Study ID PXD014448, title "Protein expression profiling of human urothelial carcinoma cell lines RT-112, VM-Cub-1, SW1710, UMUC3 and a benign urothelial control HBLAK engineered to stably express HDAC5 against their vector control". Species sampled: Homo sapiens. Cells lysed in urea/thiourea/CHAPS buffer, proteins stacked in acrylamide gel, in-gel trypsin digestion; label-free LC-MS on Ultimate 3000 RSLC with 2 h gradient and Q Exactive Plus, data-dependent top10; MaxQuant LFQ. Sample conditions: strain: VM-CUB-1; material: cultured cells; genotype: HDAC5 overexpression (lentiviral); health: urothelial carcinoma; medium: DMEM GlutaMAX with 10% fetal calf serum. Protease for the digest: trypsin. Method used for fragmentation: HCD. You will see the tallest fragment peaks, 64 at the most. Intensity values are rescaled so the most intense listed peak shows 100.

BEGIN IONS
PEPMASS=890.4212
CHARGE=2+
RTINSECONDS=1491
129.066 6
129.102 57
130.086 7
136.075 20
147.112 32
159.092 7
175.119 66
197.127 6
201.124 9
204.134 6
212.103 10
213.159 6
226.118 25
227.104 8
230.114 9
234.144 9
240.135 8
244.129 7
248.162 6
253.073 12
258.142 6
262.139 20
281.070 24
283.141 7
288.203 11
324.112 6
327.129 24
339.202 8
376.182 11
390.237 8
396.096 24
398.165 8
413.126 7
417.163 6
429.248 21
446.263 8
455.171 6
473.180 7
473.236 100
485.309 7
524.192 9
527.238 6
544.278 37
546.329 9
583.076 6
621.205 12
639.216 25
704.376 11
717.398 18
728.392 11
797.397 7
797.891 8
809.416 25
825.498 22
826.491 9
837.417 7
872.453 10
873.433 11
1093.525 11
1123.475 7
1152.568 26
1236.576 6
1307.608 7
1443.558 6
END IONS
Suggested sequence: C(pyrocam)HDKDINSVAIAPNDK
Reliability: 75%
Measured neutral mass: 1778.828 Da
Ions assigned:
- 147.112: y1
- 262.139: y2
- 376.182: y3
- 473.236: y4
- 544.278: y5
- 728.392: y7
- 281.070: b2
- 396.096: b3
- 524.192: b4
- 639.216: b5
- 1123.475: b10
- 1236.576: b11
- 1307.608: b12
- 129.102: y1-18
- 130.086: y1-17
- 244.129: y2-18
- 527.238: y5-17
- 621.205: b5-18
- 253.073: a2
- 240.135: SVA-18 internal
- 258.142: SVA internal
- 283.141: APN internal
- 327.129: PND internal
- 398.165: APND internal